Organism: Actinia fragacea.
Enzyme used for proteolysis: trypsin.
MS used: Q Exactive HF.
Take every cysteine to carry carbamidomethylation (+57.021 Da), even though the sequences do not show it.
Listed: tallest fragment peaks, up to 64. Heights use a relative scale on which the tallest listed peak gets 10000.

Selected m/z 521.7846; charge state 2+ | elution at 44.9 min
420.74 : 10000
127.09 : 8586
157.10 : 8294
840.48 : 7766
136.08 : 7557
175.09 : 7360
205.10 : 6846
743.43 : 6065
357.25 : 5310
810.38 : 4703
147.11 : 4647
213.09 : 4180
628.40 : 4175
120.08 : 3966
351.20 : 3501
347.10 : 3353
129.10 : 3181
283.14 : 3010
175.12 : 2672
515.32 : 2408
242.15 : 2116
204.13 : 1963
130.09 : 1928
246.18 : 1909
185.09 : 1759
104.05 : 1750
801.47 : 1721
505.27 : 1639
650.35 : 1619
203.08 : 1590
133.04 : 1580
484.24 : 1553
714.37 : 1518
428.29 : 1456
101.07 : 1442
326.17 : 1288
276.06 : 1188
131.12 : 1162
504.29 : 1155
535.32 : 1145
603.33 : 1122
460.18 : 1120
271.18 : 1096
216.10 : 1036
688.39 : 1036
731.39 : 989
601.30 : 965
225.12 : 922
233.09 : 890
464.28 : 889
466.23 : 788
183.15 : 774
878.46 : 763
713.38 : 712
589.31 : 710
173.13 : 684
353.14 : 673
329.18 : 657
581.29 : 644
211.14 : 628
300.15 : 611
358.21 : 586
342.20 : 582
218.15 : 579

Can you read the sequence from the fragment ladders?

The neutral mass calculated from the precursor m/z 521.7846 and charge 2+ is 1041.555 Da.

y fragments, read from the C-terminus, starting with one water and one proton (19.018):
y1 147.11: +128.09 = K
y3 357.25: +210.14 = a gap (could be L/I + P, in either order)
y4 428.29: +71.04 = A
y5 515.32: +87.03 = S
y6 628.40: +113.08 = L/I
y7 743.43: +115.03 = D
y8 840.48: +97.05 = P
Intact peptide (MH+) less the final y ion: 202.08 = a gap (could be A + M, or T + T, in either order)

These singly charged ions give only part of the sequence: (202.08 Da)PDLSA(210.14 Da)K. L = Leu or Ile.

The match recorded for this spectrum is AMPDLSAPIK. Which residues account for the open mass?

202.08: AM, 202.078 by calculation
210.14: PI, 210.137 by calculation
Total: 1041.553 Da calculated, 1041.555 Da from the precursor.

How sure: 99%
Annotated peaks:
m/z 420.74: y8++
m/z 840.48: y8+
m/z 175.09: a2+
m/z 743.43: y7+
m/z 357.25: y3+
m/z 147.11: y1+
m/z 628.40: y6+
m/z 129.10: y1-H2O+
m/z 515.32: y5+
m/z 130.09: y1-NH3+
m/z 104.05: Imm-M
m/z 203.08: b2+
m/z 484.24: int. PDLSA
m/z 428.29: y4+
m/z 326.17: int. PDL
m/z 581.29: int. PDLSAP
Likely also present: TMCDALFGK [z=2] - y2+ 204.13, b2+ 233.09, y3+ 351.20, y4+ 464.28, y5+ 535.32, y6+ 650.35, y7+ 810.38